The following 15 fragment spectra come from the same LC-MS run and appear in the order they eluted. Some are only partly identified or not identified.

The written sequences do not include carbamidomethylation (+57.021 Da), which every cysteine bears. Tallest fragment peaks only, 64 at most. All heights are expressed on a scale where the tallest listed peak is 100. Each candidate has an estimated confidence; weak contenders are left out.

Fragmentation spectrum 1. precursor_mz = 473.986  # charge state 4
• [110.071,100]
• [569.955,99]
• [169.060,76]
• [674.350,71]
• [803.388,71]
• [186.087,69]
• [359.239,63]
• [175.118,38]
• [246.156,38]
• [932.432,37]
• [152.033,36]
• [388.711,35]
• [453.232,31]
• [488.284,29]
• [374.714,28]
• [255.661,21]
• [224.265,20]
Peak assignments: 175.118 -> y(1) +R | 246.156 -> y(2) +A | 359.239 -> y(3) +L | 488.284 -> y(4) +E | 674.350 -> y(6) +GE | 803.388 -> y(7) +E | 932.432 -> y(8) +E | 569.955 -> y(15)+++ | 186.087 -> b(2) +GQ | 169.060 -> b(2)-NH3 | 110.071 -> immonium H
Leading candidate: GQGQRPVTHEEGEELAR
P(correct): 99%
Runners-up: none
Modifications: none
Molecular formula: C77H125N27O29
Calculated mass: 1891.9137 Da
Backbone bonds with an ion: 8 of 16

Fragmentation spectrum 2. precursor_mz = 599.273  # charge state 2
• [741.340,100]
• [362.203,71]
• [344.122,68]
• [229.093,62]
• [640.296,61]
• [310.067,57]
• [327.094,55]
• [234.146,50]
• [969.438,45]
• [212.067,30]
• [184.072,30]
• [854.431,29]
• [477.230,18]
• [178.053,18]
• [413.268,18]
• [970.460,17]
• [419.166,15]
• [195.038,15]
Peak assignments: 234.146 -> y(2) +SK | 362.203 -> y(4) +GA | 477.230 -> y(5) +D | 640.296 -> y(6) +Y | 741.340 -> y(7) +T | 854.431 -> y(8) +L | 969.438 -> y(9) +D | 229.093 -> b(2) +NN | 344.122 -> b(3) +D | 212.067 -> b(2)-NH3 | 327.094 -> b(3)-NH3
Leading candidate: NNDLTYDGASK
P(correct): 99%
Runners-up: none
Modifications: none
Molecular formula: C49H76N14O21
Calculated mass: 1196.5309 Da
Backbone bonds with an ion: 7 of 10

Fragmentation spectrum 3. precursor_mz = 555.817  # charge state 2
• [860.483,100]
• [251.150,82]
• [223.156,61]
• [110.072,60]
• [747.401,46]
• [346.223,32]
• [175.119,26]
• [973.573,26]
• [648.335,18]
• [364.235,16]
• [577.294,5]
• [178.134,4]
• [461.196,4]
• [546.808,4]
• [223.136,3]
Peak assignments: 175.119 -> y(1) +R | 577.294 -> y(5) | 648.335 -> y(6) +A | 747.401 -> y(7) +V | 860.483 -> y(8) +I | 973.573 -> y(9) +L | 251.150 -> b(2) +HL | 364.235 -> b(3) +I | 461.196 -> y(4)-NH3 | 346.223 -> b(3)-H2O | 223.156 -> a(2) | 546.808 -> p-H2O++ | 110.072 -> immonium H
Leading candidate: HLIVAVTSDR
P(correct): 99%
Runners-up: none
Modifications: none
Molecular formula: C48H83N15O15
Calculated mass: 1109.6193 Da
Backbone bonds with an ion: 6 of 9

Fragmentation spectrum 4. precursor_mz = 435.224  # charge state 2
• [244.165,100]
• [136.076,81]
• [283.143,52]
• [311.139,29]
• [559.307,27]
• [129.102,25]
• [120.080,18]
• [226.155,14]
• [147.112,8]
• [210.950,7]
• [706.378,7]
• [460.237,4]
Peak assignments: 147.112 -> y(1) +K | 244.165 -> y(2) +P | 460.237 -> y(4) +TD | 559.307 -> y(5) +V | 706.378 -> y(6) +F | 311.139 -> b(2) +YF | 129.102 -> y(1)-H2O | 226.155 -> y(2)-H2O | 283.143 -> a(2) | 120.080 -> immonium F | 136.076 -> immonium Y
Leading candidate: YFVTDPK
P(correct): 99%
Runners-up: none
Modifications: none
Molecular formula: C42H60N8O12
Calculated mass: 868.4331 Da
Backbone bonds with an ion: 5 of 6

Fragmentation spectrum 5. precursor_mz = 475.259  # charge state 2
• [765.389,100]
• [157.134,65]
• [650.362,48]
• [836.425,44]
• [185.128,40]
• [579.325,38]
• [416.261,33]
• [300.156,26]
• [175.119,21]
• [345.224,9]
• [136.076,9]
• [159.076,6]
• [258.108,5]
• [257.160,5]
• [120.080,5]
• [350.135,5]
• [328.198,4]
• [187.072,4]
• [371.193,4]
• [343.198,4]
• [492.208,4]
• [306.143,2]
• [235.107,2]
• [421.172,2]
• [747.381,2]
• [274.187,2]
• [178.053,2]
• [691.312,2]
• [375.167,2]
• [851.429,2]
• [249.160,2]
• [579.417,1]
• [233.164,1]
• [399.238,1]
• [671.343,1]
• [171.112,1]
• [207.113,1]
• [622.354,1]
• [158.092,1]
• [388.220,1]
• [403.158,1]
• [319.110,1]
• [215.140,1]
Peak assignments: 175.119 -> y(1) +R | 579.325 -> y(4) +LYQ | 650.362 -> y(5) +A | 765.389 -> y(6) +D | 836.425 -> y(7) +A | 185.128 -> b(2) +IA | 300.156 -> b(3) +D | 371.193 -> b(4) +A | 158.092 -> y(1)-NH3 | 747.381 -> y(6)-H2O | 157.134 -> a(2) | 343.198 -> a(4) | 159.076 -> AD-CO internal | 187.072 -> AD internal | 258.108 -> ADA internal | 136.076 -> immonium Y
Leading candidate: IADALYQR
P(correct): 75%
Runners-up: IADAYLQR (confidence 20%)
The peaks leave doubt about the order of one residue pair.

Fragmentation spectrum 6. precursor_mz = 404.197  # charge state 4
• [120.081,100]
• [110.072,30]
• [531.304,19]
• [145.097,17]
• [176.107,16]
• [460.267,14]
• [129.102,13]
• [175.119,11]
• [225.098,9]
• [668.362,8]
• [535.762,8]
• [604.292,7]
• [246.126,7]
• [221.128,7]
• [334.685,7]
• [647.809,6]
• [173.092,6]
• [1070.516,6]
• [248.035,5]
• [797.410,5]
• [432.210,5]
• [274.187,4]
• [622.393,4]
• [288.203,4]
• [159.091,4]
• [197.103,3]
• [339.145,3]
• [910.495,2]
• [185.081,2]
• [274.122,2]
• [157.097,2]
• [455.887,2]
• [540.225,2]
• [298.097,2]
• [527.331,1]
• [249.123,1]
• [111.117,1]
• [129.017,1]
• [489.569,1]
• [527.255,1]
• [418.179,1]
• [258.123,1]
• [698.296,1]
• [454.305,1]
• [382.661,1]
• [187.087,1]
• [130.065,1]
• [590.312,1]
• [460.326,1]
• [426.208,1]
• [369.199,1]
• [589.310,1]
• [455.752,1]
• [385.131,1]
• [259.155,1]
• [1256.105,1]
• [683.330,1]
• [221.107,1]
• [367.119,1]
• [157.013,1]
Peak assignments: 175.119 -> y(1) +R | 274.187 -> y(2) +V | 460.267 -> y(3) +W | 531.304 -> y(4) +A | 668.362 -> y(5) +H | 334.685 -> y(5)++ | 797.410 -> y(6) +E | 910.495 -> y(7) +L | 455.752 -> y(7)++ | 1070.516 -> y(8) +C | 535.762 -> y(8)++ | 604.292 -> y(9)++ +H | 647.809 -> y(10)++ +S | 432.210 -> y(10)+++ | 683.330 -> y(11)++ +A | 455.887 -> y(11)+++ | 489.569 -> y(12)+++ +T | 249.123 -> b(2) +FT | 527.255 -> y(8)-NH3++ | 221.128 -> a(2) | 145.097 -> TA-CO internal | 173.092 -> TA internal | 197.103 -> SH-CO internal | 225.098 -> SH internal | 246.126 -> CL-CO internal | 258.123 -> AW internal | 274.122 -> CL internal | 298.097 -> HC internal | 367.119 -> SHC-H2O internal | 385.131 -> SHC internal | 540.225 -> HCLE internal | 110.072 -> immonium H | 120.081 -> immonium F | 159.091 -> immonium W
Leading candidate: FTASHCLEHAWVR
P(correct): 99%
Runners-up: none
Modifications: only the fixed ones
Molecular formula: C72H104N22O19S
Calculated mass: 1612.7569 Da
Backbone bonds with an ion: 12 of 12

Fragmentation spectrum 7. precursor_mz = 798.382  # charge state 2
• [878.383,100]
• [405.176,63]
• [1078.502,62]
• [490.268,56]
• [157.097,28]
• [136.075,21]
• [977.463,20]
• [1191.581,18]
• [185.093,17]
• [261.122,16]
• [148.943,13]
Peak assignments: 878.383 -> y(9) | 977.463 -> y(10) +V | 1078.502 -> y(11) +T | 1191.581 -> y(12) +I | 185.093 -> b(2) +SP | 405.176 -> b(4) +YG | 157.097 -> a(2) | 261.122 -> PY internal | 136.075 -> immonium Y
Leading candidate: SPYGITVGATNSDDAK
P(correct): 90%
Runners-up: none
Modifications: none
Molecular formula: C67H106N18O27
Calculated mass: 1594.7475 Da
Backbone bonds with an ion: 5 of 15

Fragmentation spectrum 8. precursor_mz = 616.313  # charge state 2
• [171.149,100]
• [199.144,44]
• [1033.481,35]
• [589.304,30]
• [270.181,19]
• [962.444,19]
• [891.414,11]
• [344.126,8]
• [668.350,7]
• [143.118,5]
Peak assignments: 589.304 -> y(5) | 891.414 -> y(8) +GMN | 962.444 -> y(9) +A | 1033.481 -> y(10) +A | 199.144 -> b(2) +VV | 270.181 -> b(3) +A | 171.149 -> a(2) | 344.126 -> PMD internal
Leading candidate: VVAAGMNPMDVK
P(correct): 90%
Runners-up: none
Modifications: none
Molecular formula: C52H90N14O16S2
Calculated mass: 1230.6101 Da
Backbone bonds with an ion: 4 of 11

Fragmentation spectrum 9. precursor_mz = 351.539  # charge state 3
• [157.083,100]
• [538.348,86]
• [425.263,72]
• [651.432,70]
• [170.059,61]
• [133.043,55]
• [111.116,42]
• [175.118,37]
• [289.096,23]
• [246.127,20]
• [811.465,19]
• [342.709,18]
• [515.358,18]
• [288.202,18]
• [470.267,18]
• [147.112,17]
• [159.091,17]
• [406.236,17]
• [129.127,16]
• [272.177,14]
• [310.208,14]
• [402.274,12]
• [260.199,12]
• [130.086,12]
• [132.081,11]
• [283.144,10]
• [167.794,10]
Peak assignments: 175.118 -> y(1) +R | 288.202 -> y(2) +I | 425.263 -> y(3) +H | 538.348 -> y(4) +L | 651.432 -> y(5) +L | 811.465 -> y(6) +C | 406.236 -> y(6)++ | 470.267 -> y(8)++ +GA | 289.096 -> GAC internal | 133.043 -> immonium C(cam)
Leading candidate: LGACLLHIR
P(correct): 99%
Runners-up: none
Modifications: only the fixed ones
Molecular formula: C46H81N15O11S
Calculated mass: 1051.5961 Da
Backbone bonds with an ion: 7 of 8

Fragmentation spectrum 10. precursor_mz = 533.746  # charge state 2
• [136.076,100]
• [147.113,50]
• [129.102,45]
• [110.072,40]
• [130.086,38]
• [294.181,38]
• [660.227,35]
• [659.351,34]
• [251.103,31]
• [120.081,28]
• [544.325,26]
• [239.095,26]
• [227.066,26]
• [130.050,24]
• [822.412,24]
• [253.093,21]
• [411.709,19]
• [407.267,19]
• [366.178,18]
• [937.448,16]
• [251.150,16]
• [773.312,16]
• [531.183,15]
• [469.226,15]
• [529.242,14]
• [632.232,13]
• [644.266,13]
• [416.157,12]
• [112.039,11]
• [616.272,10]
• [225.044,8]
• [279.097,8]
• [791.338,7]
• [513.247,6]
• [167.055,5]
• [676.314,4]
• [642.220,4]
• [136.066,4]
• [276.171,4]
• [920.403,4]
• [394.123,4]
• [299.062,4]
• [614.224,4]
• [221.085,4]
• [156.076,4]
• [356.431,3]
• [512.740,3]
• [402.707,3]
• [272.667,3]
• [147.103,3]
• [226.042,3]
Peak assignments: 147.113 -> y(1) +K | 294.181 -> y(2) +F | 407.267 -> y(3) +L | 544.325 -> y(4) +H | 272.667 -> y(4)++ | 659.351 -> y(5) +D | 822.412 -> y(6) +Y | 411.709 -> y(6)++ | 937.448 -> y(7) +D | 469.226 -> y(7)++ | 130.050 -> b(1) +[+42.0106]-S | 660.227 -> b(5) | 773.312 -> b(6) +L | 129.102 -> y(1)-H2O | 130.086 -> y(1)-NH3 | 276.171 -> y(2)-H2O | 402.707 -> y(6)-H2O++ | 227.066 -> b(2)-H2O | 642.220 -> b(5)-H2O | 632.232 -> a(5) | 251.103 -> DY-CO internal | 251.150 -> HL internal | 253.093 -> DH internal | 279.097 -> DY internal | 366.178 -> DHL internal | 394.123 -> DYD internal | 416.157 -> YDH internal | 513.247 -> DHLF internal | 529.242 -> YDHL internal | 531.183 -> DYDH internal | 110.072 -> immonium H | 120.081 -> immonium F | 136.076 -> immonium Y
Leading candidate: [+42.0106]-SDYDHLFK
P(correct): 99%
Runners-up: none
Modifications: acetylation on the N-terminus
Molecular formula: C49H67N11O16
Calculated mass: 1065.4767 Da
Backbone bonds with an ion: 7 of 7

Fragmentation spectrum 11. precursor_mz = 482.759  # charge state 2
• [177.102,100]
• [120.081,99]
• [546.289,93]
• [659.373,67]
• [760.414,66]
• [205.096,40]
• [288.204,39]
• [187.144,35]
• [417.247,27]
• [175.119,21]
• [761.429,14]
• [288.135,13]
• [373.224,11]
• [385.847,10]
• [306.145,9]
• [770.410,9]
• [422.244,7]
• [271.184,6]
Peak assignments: 175.119 -> y(1) +R | 288.204 -> y(2) +L | 417.247 -> y(3) +E | 546.289 -> y(4) +E | 659.373 -> y(5) +L | 760.414 -> y(6) +T | 205.096 -> b(2) +GF | 306.145 -> b(3) +T | 288.135 -> b(3)-H2O | 177.102 -> a(2) | 120.081 -> immonium F
Leading candidate: GFTLEELR
P(correct): 99%
Runners-up: none
Modifications: none
Molecular formula: C43H69N11O14
Calculated mass: 963.5025 Da
Backbone bonds with an ion: 6 of 7

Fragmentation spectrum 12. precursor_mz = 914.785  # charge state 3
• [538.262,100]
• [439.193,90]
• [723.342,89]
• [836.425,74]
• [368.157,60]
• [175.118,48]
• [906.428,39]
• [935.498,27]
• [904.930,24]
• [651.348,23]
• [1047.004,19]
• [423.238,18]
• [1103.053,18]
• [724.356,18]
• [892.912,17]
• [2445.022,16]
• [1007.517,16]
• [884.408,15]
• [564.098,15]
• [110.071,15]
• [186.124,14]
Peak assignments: 175.118 -> y(1) +R | 423.238 -> y(3) +FT | 723.342 -> y(6) +GQD | 836.425 -> y(7) +L | 935.498 -> y(8) +V | 368.157 -> b(3) +[+42.0106]-STH | 439.193 -> b(4) +A | 538.262 -> b(5) +V | 651.348 -> b(6) +I | 1103.053 -> b(21)++ | 186.124 -> GK internal | 110.071 -> immonium H
Leading candidate: [+42.0106]-STHAVIGKPAPDFDEEAVLGQDFTR
P(correct): 90%
Runners-up: none
Modifications: acetylation on the N-terminus
Molecular formula: C121H184N32O41
Calculated mass: 2741.3297 Da
Backbone bonds with an ion: 10 of 24

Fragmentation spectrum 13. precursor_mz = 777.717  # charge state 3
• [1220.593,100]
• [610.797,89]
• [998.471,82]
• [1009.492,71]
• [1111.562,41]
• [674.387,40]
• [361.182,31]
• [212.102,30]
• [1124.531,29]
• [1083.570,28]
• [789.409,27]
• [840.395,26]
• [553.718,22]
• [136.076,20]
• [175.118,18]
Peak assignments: 175.118 -> y(1) +R | 361.182 -> y(3) +GE | 674.387 -> y(6) +TLV | 789.409 -> y(7) +D | 1009.492 -> y(9) +GY | 1220.593 -> y(11) +PN | 610.797 -> y(11)++ | 840.395 -> b(8) | 998.471 -> b(10) +TG | 1111.562 -> b(11) +L | 212.102 -> PN internal | 136.076 -> immonium Y
Leading candidate: AANAHDFITGLPNGYDTLVGER
P(correct): 90%
Runners-up: none
Modifications: none
Molecular formula: C102H155N29O34
Calculated mass: 2330.1291 Da
Backbone bonds with an ion: 8 of 21

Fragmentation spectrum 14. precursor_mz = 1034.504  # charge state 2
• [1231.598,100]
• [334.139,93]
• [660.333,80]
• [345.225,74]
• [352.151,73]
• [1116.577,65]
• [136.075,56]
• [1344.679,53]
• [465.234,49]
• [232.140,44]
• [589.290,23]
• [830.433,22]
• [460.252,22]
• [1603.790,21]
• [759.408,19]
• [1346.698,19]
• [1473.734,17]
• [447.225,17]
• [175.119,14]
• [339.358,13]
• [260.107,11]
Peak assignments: 175.119 -> y(1) +R | 232.140 -> y(2) +G | 345.225 -> y(3) +I | 460.252 -> y(4) +D | 589.290 -> y(5) +E | 660.333 -> y(6) +A | 759.408 -> y(7) +V | 830.433 -> y(8) +A | 1116.577 -> y(11) +GTQ | 1231.598 -> y(12) +D | 1344.679 -> y(13) +L | 1603.790 -> y(15) +MQ | 352.151 -> b(3) +STY | 465.234 -> b(4) +L | 334.139 -> b(3)-H2O | 447.225 -> b(4)-H2O | 260.107 -> MQ internal | 136.075 -> immonium Y
Leading candidate: STYLMQLDGTQAVAEDIGR
P(correct): 99%
Runners-up: none
Modifications: none
Molecular formula: C87H142N24O32S
Calculated mass: 2066.9943 Da
Backbone bonds with an ion: 13 of 18

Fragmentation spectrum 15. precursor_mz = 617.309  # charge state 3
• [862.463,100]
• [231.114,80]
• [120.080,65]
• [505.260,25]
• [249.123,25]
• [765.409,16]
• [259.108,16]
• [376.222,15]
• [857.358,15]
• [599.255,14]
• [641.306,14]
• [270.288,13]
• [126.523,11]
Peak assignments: 376.222 -> y(4) | 505.260 -> y(5) +E | 765.409 -> y(7) +FI | 862.463 -> y(8) +P | 259.108 -> b(2)-H2O | 857.358 -> b(7)-H2O | 249.123 -> a(2) | 120.080 -> immonium F
Leading candidate: EFADQFHLPFIEASAK
P(correct): 90%
Runners-up: none
Modifications: none
Molecular formula: C87H124N20O25
Calculated mass: 1848.9046 Da
Backbone bonds with an ion: 4 of 15

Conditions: Conditions of this sample: organism: Medusavirus; material: purified virus particles; extract: whole virion proteins, tryptic digest; genome: AP018495. Enzyme: trypsin. Data acquired on Q Exactive Plus.